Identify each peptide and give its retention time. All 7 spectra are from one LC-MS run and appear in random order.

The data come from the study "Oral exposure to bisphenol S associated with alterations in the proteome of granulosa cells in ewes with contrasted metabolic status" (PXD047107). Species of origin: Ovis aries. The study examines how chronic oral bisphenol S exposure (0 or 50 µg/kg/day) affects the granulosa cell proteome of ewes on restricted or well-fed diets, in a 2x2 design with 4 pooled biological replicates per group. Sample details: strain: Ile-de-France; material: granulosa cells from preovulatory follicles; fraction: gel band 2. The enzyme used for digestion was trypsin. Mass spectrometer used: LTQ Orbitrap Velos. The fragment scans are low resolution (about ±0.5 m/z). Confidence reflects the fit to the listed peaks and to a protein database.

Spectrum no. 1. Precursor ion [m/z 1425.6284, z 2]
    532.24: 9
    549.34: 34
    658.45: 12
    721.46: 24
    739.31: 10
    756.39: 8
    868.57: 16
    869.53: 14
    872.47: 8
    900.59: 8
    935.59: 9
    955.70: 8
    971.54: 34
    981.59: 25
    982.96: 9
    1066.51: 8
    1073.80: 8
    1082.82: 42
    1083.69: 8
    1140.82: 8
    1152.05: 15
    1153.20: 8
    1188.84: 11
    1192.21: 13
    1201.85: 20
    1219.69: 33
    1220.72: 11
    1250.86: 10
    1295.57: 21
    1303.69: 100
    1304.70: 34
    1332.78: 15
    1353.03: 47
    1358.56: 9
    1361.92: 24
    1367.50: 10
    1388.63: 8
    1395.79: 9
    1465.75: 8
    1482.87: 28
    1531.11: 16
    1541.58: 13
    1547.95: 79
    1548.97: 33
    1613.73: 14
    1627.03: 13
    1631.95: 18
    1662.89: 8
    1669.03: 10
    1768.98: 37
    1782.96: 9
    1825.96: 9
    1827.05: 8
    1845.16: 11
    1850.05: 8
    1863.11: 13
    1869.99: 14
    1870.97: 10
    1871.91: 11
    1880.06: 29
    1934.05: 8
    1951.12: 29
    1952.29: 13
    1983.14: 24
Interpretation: TC[+57.0215]VADESHAGC[+57.0215]DKSLHTLFGDELC[+57.0215]K (confidence 0.99)
Peak identities:
    532.24: 9 ?
    549.34: 34 y4
    658.45: 12 b6-H2O
    721.46: 24 y6
    739.31: 10 ?
    756.39: 8 ?
    868.57: 16 y7
    869.53: 14 ?
    872.47: 8 a8
    900.59: 8 b8
    935.59: 9 b17^2+
    955.70: 8 ?
    971.54: 34 b9
    981.59: 25 y8
    982.96: 9 ?
    1066.51: 8 ?
    1073.80: 8 ?
    1082.82: 42 y9
    1083.69: 8 y9 M+1
    1140.82: 8 ?
    1152.05: 15 ?
    1153.20: 8 ?
    1188.84: 11 b11
    1192.21: 13 ?
    1201.85: 20 ?
    1219.69: 33 y10
    1220.72: 11 y10 M+1
    1250.86: 10 ?
    1295.57: 21 y23^2+
    1303.69: 100 b12
    1304.70: 34 b12 M+1
    1332.78: 15 y11
    1353.03: 47 b24^2+
    1358.56: 9 ?
    1361.92: 24 ?
    1367.50: 10 ?
    1388.63: 8 ?
    1395.79: 9 ?
    1465.75: 8 ?
    1482.87: 28 ?
    1531.11: 16 ?
    1541.58: 13 ?
    1547.95: 79 y13
    1548.97: 33 y13 M+1
    1613.73: 14 b15-H2O
    1627.03: 13 ?
    1631.95: 18 b15
    1662.89: 8 y14
    1669.03: 10 ?
    1768.98: 37 b16
    1782.96: 9 ?
    1825.96: 9 ?
    1827.05: 8 ?
    1845.16: 11 ?
    1850.05: 8 ?
    1863.11: 13 y16-NH3
    1869.99: 14 b17
    1870.97: 10 b17 M+1
    1871.91: 11 ?
    1880.06: 29 y16
    1934.05: 8 y17-NH3
    1951.12: 29 y17
    1952.29: 13 y17 M+1
    1983.14: 24 b18
tR = 49.1 min

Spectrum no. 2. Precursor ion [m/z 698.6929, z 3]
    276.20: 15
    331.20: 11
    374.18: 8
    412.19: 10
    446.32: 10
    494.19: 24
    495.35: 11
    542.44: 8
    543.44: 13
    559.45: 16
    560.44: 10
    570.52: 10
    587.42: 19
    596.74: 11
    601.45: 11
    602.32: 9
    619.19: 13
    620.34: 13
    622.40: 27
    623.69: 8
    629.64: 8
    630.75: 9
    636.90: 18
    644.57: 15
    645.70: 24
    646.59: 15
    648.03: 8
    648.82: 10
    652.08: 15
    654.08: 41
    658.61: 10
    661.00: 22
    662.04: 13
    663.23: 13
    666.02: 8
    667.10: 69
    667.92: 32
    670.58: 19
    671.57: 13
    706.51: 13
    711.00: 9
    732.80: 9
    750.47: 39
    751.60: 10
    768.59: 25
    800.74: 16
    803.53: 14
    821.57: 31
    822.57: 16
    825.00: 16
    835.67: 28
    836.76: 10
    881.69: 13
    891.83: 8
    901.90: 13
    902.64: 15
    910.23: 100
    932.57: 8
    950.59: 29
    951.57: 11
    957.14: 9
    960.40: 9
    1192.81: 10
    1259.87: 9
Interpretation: M[+15.9949]KGLIDEVNQDFTGRINK (confidence 0.99)
Peak identities:
    276.20: 15 b2
    331.20: 11 ?
    374.18: 8 y3
    412.19: 10 ?
    446.32: 10 b4
    494.19: 24 ?
    495.35: 11 ?
    542.44: 8 ?
    543.44: 13 ?
    559.45: 16 b5
    560.44: 10 ?
    570.52: 10 ?
    587.42: 19 y5
    596.74: 11 ?
    601.45: 11 ?
    602.32: 9 ?
    619.19: 13 ?
    620.34: 13 ?
    622.40: 27 ?
    623.69: 8 ?
    629.64: 8 ?
    630.75: 9 ?
    636.90: 18 ?
    644.57: 15 ?
    645.70: 24 ?
    646.59: 15 ?
    648.03: 8 ?
    648.82: 10 ?
    652.08: 15 ?
    654.08: 41 ?
    658.61: 10 ?
    661.00: 22 ?
    662.04: 13 ?
    663.23: 13 ?
    666.02: 8 ?
    667.10: 69 ?
    667.92: 32 ?
    670.58: 19 ?
    671.57: 13 ?
    706.51: 13 ?
    711.00: 9 y12^2+
    732.80: 9 ?
    750.47: 39 ?
    751.60: 10 ?
    768.59: 25 y13^2+
    800.74: 16 ?
    803.53: 14 b7
    821.57: 31 ?
    822.57: 16 ?
    825.00: 16 y14^2+
    835.67: 28 y7
    836.76: 10 y7 M+1
    881.69: 13 y15^2+
    891.83: 8 ?
    901.90: 13 ?
    902.64: 15 b8
    910.23: 100 y16^2+
    932.57: 8 y8-H2O
    950.59: 29 y8
    951.57: 11 y8 M+1
    957.14: 9 ?
    960.40: 9 ?
    1192.81: 10 y10
    1259.87: 9 ?
tR = 54.4 min

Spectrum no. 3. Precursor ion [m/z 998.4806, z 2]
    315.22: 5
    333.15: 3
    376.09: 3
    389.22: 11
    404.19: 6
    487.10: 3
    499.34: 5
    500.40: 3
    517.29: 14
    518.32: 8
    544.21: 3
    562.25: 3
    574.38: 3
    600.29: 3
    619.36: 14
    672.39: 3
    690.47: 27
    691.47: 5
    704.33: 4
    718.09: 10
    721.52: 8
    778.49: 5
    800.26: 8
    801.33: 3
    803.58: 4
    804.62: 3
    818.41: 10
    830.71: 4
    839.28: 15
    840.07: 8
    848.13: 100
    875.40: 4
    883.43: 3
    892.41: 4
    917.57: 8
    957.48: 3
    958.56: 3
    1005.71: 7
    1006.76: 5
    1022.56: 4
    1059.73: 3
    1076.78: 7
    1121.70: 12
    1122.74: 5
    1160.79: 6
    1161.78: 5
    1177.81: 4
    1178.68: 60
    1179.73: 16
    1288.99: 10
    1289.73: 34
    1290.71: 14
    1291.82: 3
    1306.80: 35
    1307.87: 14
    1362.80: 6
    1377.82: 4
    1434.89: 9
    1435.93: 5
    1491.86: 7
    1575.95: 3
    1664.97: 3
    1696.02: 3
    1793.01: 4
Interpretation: WDPYKQGFGNIATNAEGK (confidence 0.99)
Peak identities:
    315.22: 5 y3-H2O
    333.15: 3 y3
    376.09: 3 ?
    389.22: 11 ?
    404.19: 6 y4
    487.10: 3 ?
    499.34: 5 ?
    500.40: 3 ?
    517.29: 14 ?
    518.32: 8 ?
    544.21: 3 b4-H2O
    562.25: 3 b4
    574.38: 3 ?
    600.29: 3 ?
    619.36: 14 y6
    672.39: 3 ?
    690.47: 27 y7 or b5
    691.47: 5 ?
    704.33: 4 ?
    718.09: 10 y14^2+
    721.52: 8 ?
    778.49: 5 ?
    800.26: 8 ?
    801.33: 3 ?
    803.58: 4 y8
    804.62: 3 ?
    818.41: 10 b6
    830.71: 4 ?
    839.28: 15 y16-H2O^2+
    840.07: 8 ?
    848.13: 100 y16^2+
    875.40: 4 b7
    883.43: 3 ?
    892.41: 4 ?
    917.57: 8 y9
    957.48: 3 ?
    958.56: 3 ?
    1005.71: 7 b8-NH3
    1006.76: 5 b8-NH3 M+1
    1022.56: 4 b8
    1059.73: 3 ?
    1076.78: 7 ?
    1121.70: 12 y11
    1122.74: 5 y11 M+1
    1160.79: 6 y12-H2O
    1161.78: 5 y12-H2O M+1
    1177.81: 4 ?
    1178.68: 60 y12
    1179.73: 16 y12 M+1
    1288.99: 10 ?
    1289.73: 34 b11-NH3 or y13-NH3
    1290.71: 14 ?
    1291.82: 3 ?
    1306.80: 35 y13
    1307.87: 14 y13 M+1
    1362.80: 6 ?
    1377.82: 4 b12
    1434.89: 9 y14
    1435.93: 5 y14 M+1
    1491.86: 7 ?
    1575.95: 3 b14-NH3
    1664.97: 3 ?
    1696.02: 3 ?
    1793.01: 4 ?
tR = 57.1 min

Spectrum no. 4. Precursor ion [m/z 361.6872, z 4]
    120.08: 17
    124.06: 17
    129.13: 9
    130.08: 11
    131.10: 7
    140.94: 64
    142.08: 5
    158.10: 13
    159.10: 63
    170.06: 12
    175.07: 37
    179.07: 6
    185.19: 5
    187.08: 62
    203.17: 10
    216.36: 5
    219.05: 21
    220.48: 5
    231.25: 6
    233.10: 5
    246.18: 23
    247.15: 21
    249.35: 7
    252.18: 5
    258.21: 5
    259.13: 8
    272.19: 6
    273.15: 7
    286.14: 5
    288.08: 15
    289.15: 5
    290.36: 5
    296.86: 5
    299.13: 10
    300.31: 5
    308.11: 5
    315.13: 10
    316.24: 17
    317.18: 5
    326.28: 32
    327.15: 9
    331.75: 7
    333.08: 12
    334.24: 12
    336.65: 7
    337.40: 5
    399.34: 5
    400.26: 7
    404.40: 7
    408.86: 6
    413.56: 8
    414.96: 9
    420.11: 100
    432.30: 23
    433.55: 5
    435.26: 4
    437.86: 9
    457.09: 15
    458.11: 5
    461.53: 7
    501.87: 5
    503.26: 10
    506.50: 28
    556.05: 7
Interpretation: GEFVWKGHAWAR (confidence 0.99)
Peak identities:
    120.08: 17 imm F
    124.06: 17 ?
    129.13: 9 ?
    130.08: 11 ?
    131.10: 7 ?
    140.94: 64 ?
    142.08: 5 ?
    158.10: 13 y1-NH3
    159.10: 63 imm W
    170.06: 12 ?
    175.07: 37 y1
    179.07: 6 ?
    185.19: 5 ?
    187.08: 62 b2
    203.17: 10 ?
    216.36: 5 ?
    219.05: 21 ?
    220.48: 5 ?
    231.25: 6 ?
    233.10: 5 ?
    246.18: 23 y2
    247.15: 21 ?
    249.35: 7 ?
    252.18: 5 ?
    258.21: 5 ?
    259.13: 8 ?
    272.19: 6 ?
    273.15: 7 ?
    286.14: 5 ?
    288.08: 15 ?
    289.15: 5 ?
    290.36: 5 ?
    296.86: 5 ?
    299.13: 10 ?
    300.31: 5 ?
    308.11: 5 ?
    315.13: 10 ?
    316.24: 17 ?
    317.18: 5 ?
    326.28: 32 ?
    327.15: 9 ?
    331.75: 7 ?
    333.08: 12 ?
    334.24: 12 b3
    336.65: 7 ?
    337.40: 5 ?
    399.34: 5 ?
    400.26: 7 ?
    404.40: 7 ?
    408.86: 6 ?
    413.56: 8 y7^2+
    414.96: 9 ?
    420.11: 100 y10^3+
    432.30: 23 y3
    433.55: 5 ?
    435.26: 4 ?
    437.86: 9 ?
    457.09: 15 ?
    458.11: 5 ?
    461.53: 7 ?
    501.87: 5 ?
    503.26: 10 y4
    506.50: 28 y8^2+
    556.05: 7 ?
tR = 37.0 min

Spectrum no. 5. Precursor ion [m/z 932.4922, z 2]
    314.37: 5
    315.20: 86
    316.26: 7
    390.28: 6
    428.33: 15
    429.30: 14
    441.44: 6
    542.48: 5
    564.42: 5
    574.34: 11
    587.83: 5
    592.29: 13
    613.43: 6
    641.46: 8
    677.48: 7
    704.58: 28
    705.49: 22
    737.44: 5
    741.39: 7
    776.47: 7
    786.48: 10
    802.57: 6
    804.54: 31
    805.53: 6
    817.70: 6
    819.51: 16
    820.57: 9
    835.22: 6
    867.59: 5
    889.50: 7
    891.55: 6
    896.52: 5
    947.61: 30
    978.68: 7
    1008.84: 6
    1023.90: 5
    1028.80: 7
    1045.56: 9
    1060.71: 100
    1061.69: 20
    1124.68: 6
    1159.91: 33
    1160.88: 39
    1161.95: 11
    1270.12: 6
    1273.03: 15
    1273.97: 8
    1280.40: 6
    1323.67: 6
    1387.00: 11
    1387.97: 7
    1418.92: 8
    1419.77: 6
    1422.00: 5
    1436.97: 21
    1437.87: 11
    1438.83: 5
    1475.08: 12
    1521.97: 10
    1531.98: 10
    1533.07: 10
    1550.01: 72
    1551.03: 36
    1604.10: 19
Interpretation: YPESDLVLQDYLIPAK (confidence 0.99)
Peak identities:
    314.37: 5 ?
    315.20: 86 y3
    316.26: 7 ?
    390.28: 6 b3
    428.33: 15 y4
    429.30: 14 ?
    441.44: 6 ?
    542.48: 5 ?
    564.42: 5 a5
    574.34: 11 b5-H2O
    587.83: 5 ?
    592.29: 13 b5
    613.43: 6 ?
    641.46: 8 ?
    677.48: 7 a6
    704.58: 28 y6
    705.49: 22 ?
    737.44: 5 ?
    741.39: 7 ?
    776.47: 7 a7
    786.48: 10 b7-H2O
    802.57: 6 ?
    804.54: 31 b7
    805.53: 6 b7 M+1
    817.70: 6 ?
    819.51: 16 y7
    820.57: 9 y7 M+1
    835.22: 6 ?
    867.59: 5 ?
    889.50: 7 ?
    891.55: 6 ?
    896.52: 5 ?
    947.61: 30 y8
    978.68: 7 ?
    1008.84: 6 ?
    1023.90: 5 ?
    1028.80: 7 b9-NH3
    1045.56: 9 b9
    1060.71: 100 y9
    1061.69: 20 y9 M+1
    1124.68: 6 ?
    1159.91: 33 y10
    1160.88: 39 b10
    1161.95: 11 b10 M+1
    1270.12: 6 ?
    1273.03: 15 y11
    1273.97: 8 y11 M+1
    1280.40: 6 ?
    1323.67: 6 b11
    1387.00: 11 ?
    1387.97: 7 ?
    1418.92: 8 b12-H2O
    1419.77: 6 ?
    1422.00: 5 ?
    1436.97: 21 b12
    1437.87: 11 b12 M+1
    1438.83: 5 ?
    1475.08: 12 y13
    1521.97: 10 a13
    1531.98: 10 b13-H2O
    1533.07: 10 b13-H2O M+1
    1550.01: 72 b13
    1551.03: 36 b13 M+1
    1604.10: 19 y14
tR = 82.1 min

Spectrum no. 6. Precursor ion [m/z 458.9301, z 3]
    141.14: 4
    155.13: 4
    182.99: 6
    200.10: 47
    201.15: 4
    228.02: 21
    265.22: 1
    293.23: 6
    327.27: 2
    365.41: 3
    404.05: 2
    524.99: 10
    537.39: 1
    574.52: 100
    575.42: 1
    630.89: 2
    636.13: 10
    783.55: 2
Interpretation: NIVEILRGDFAK (confidence 0.99)
Peak identities:
    141.14: 4 ?
    155.13: 4 ?
    182.99: 6 ?
    200.10: 47 a2 or y2-H2O
    201.15: 4 ?
    228.02: 21 b2
    265.22: 1 ?
    293.23: 6 ?
    327.27: 2 b3
    365.41: 3 y3
    404.05: 2 ?
    524.99: 10 y9^2+
    537.39: 1 y5
    574.52: 100 y10^2+
    575.42: 1 ?
    630.89: 2 ?
    636.13: 10 ?
    783.55: 2 ?
tR = 72.3 min

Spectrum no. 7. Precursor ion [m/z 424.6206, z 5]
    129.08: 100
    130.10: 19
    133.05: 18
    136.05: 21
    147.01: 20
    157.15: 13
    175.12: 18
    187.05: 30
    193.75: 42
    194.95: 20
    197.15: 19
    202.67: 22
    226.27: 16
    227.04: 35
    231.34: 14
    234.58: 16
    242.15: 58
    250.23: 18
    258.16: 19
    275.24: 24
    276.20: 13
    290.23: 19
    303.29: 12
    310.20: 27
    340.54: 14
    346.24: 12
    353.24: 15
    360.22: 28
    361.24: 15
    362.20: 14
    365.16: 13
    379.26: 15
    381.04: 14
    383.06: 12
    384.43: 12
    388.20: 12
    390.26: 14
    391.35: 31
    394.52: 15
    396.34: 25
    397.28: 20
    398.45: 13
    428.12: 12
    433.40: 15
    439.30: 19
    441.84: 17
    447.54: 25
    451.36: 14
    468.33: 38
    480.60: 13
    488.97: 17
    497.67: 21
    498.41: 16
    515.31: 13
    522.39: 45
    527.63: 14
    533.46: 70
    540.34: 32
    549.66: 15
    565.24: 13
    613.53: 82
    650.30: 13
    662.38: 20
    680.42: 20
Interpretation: LKPEPDTLC[+57.0215]AEFKADEKK (confidence 0.99)
Peak identities:
    129.08: 100 y1-H2O
    130.10: 19 ?
    133.05: 18 ?
    136.05: 21 ?
    147.01: 20 ?
    157.15: 13 ?
    175.12: 18 ?
    187.05: 30 ?
    193.75: 42 ?
    194.95: 20 ?
    197.15: 19 ?
    202.67: 22 ?
    226.27: 16 ?
    227.04: 35 ?
    231.34: 14 ?
    234.58: 16 ?
    242.15: 58 b2
    250.23: 18 ?
    258.16: 19 ?
    275.24: 24 y2
    276.20: 13 ?
    290.23: 19 ?
    303.29: 12 ?
    310.20: 27 ?
    340.54: 14 ?
    346.24: 12 ?
    353.24: 15 ?
    360.22: 28 ?
    361.24: 15 ?
    362.20: 14 ?
    365.16: 13 ?
    379.26: 15 ?
    381.04: 14 ?
    383.06: 12 ?
    384.43: 12 ?
    388.20: 12 ?
    390.26: 14 ?
    391.35: 31 b7^2+
    394.52: 15 ?
    396.34: 25 ?
    397.28: 20 ?
    398.45: 13 ?
    428.12: 12 ?
    433.40: 15 ?
    439.30: 19 ?
    441.84: 17 ?
    447.54: 25 ?
    451.36: 14 ?
    468.33: 38 b4
    480.60: 13 ?
    488.97: 17 ?
    497.67: 21 ?
    498.41: 16 ?
    515.31: 13 ?
    522.39: 45 ?
    527.63: 14 ?
    533.46: 70 y9^2+
    540.34: 32 ?
    549.66: 15 ?
    565.24: 13 ?
    613.53: 82 y10^2+
    650.30: 13 ?
    662.38: 20 b6-H2O
    680.42: 20 b6
tR = 34.4 min